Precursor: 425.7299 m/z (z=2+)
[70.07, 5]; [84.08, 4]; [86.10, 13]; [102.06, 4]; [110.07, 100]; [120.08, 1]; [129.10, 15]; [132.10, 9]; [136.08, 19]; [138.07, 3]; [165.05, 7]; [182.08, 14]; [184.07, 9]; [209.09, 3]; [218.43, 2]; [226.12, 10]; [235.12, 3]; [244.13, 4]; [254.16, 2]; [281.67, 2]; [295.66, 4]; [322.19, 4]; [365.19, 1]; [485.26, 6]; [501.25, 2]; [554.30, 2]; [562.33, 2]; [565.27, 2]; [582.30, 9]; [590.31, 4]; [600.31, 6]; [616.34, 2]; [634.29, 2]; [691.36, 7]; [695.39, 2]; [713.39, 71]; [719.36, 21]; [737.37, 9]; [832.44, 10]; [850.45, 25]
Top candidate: HPRAGAEL - 0.95
Modifications: none | Molecular formula: C36H59N13O11 | Calculated monoisotopic mass: 849.4457 Da | Mass error: -0.5 ppm | Backbone bonds with an ion: 4 of 7 | Protein match: Phosphoribosylformylglycinamidine synthase (PFAS, O15067) | Position in protein: 1136-1143 | Taxon: Homo sapiens | Measured neutral mass: 849.445 Da
Ion assignments: imm. P 70.07; imm. L/I 86.10; imm. E 102.06; imm. H 110.07; y1 132.10; b2 235.12; int. PR 254.16; b6++ 295.66; int. PRAGAE 582.30; b6 590.31; y6 616.34; a7 691.36; y7-H2O 695.39; y7 713.39; b7 719.36; parent 850.45

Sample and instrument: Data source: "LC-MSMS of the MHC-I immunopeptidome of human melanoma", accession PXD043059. Sample organism: Homo sapiens. Sample details: extract: MHC class I immunoprecipitated peptides. Which protease was used? None; the peptides were measured undigested. Source instrument: orbitrap.